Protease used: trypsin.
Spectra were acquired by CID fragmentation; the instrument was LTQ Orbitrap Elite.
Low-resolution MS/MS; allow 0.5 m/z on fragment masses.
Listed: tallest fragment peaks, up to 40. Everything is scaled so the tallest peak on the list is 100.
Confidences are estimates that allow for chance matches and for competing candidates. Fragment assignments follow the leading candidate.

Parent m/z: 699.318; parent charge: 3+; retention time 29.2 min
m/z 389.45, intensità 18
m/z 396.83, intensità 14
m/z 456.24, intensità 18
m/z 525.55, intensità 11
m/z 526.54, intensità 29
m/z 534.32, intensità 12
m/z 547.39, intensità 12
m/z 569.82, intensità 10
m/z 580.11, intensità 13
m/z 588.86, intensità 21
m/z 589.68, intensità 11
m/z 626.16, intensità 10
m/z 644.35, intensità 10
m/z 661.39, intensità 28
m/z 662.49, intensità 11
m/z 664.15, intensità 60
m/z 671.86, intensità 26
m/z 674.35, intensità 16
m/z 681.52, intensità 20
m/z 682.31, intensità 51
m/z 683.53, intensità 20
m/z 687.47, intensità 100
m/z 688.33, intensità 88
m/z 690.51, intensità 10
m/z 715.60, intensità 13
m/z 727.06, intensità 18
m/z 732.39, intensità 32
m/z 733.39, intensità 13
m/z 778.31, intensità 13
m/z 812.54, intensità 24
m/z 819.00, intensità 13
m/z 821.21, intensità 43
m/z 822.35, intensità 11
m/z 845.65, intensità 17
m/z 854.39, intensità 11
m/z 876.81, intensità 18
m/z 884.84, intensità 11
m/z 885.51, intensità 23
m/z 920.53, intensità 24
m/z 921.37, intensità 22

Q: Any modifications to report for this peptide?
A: Yes, record oxidation on M12.

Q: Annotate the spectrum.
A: 547.39 y(5) | 661.39 y(6) +N | 732.39 y(7) +A | 920.53 y(9) +ST | 534.32 y(10)^2+ +M[+15.9949] | 569.82 y(11)^2+ +A | 727.06 y(14)^2+ +ADQ | 821.21 y(16)^2+ +ST | 456.24 b(5) | 644.35 b(7) +ST | 588.86 b(12)^2+ | 819.00 b(17)^2+ | 854.39 b(18)^2+ +A | 662.49 y(6) M+1 | 733.39 y(7) M+1

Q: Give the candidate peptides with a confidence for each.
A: ANAAQSTADQAM[+15.9949]STANSANQK (confidence 99%)